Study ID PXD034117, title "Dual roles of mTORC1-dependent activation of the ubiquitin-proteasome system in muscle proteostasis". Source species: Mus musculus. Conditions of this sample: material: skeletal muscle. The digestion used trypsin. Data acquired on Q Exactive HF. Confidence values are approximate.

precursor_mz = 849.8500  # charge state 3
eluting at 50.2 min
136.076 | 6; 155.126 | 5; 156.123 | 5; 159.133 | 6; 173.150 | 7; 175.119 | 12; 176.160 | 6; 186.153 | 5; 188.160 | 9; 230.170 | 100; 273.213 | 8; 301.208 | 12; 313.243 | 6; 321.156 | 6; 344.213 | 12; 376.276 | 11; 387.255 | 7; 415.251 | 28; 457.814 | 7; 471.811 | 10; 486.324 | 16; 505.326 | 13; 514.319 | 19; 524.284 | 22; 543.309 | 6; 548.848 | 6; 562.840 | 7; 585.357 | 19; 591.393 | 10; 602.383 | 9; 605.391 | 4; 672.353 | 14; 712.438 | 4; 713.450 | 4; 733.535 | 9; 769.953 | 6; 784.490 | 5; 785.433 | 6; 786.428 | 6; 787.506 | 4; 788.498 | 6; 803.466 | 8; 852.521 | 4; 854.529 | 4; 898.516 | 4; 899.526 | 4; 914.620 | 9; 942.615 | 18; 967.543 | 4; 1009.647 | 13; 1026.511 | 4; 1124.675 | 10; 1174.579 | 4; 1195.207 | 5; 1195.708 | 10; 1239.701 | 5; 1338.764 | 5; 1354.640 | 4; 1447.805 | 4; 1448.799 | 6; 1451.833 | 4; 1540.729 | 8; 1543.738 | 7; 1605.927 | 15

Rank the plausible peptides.
(tmt)-ANVAK(tmt)PGLVDDFEK(tmt)K(tmt), probability 0.99

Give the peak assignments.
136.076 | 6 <n/a>; 155.126 | 5 <n/a>; 156.123 | 5 <n/a>; 159.133 | 6 <n/a>; 173.150 | 7 <n/a>; 175.119 | 12 <n/a>; 176.160 | 6 <n/a>; 186.153 | 5 <n/a>; 188.160 | 9 <n/a>; 230.170 | 100 <intact tag>; 273.213 | 8 <a1>; 301.208 | 12 <b1>; 313.243 | 6 <n/a>; 321.156 | 6 <n/a>; 344.213 | 12 <n/a>; 376.276 | 11 <y1>; 387.255 | 7 <a2>; 415.251 | 28 <b2>; 457.814 | 7 <n/a>; 471.811 | 10 <b5(2+)>; 486.324 | 16 <a3>; 505.326 | 13 <y4(2+)>; 514.319 | 19 <b3>; 524.284 | 22 <n/a>; 543.309 | 6 <n/a>; 548.848 | 6 <b7(2+)>; 562.840 | 7 <y5(2+)>; 585.357 | 19 <b4>; 591.393 | 10 <n/a>; 602.383 | 9 <n/a>; 605.391 | 4 <b8(2+)>; 672.353 | 14 <n/a>; 712.438 | 4 <b10(2+)>; 713.450 | 4 <n/a>; 733.535 | 9 <y2>; 769.953 | 6 <b11(2+)>; 784.490 | 5 <n/a>; 785.433 | 6 <n/a>; 786.428 | 6 <n/a>; 787.506 | 4 <n/a>; 788.498 | 6 <n/a>; 803.466 | 8 <y10(2+)>; 852.521 | 4 <n/a>; 854.529 | 4 <n/a>; 898.516 | 4 <n/a>; 899.526 | 4 <n/a>; 914.620 | 9 <a5>; 942.615 | 18 <b5>; 967.543 | 4 <n/a>; 1009.647 | 13 <y4>; 1026.511 | 4 <n/a>; 1124.675 | 10 <y5>; 1174.579 | 4 <n/a>; 1195.207 | 5 <n/a>; 1195.708 | 10 <n/a>; 1239.701 | 5 <y6>; 1338.764 | 5 <y7>; 1354.640 | 4 <n/a>; 1447.805 | 4 <n/a>; 1448.799 | 6 <n/a>; 1451.833 | 4 <n/a>; 1540.729 | 8 <n/a>; 1543.738 | 7 <n/a>; 1605.927 | 15 <y10>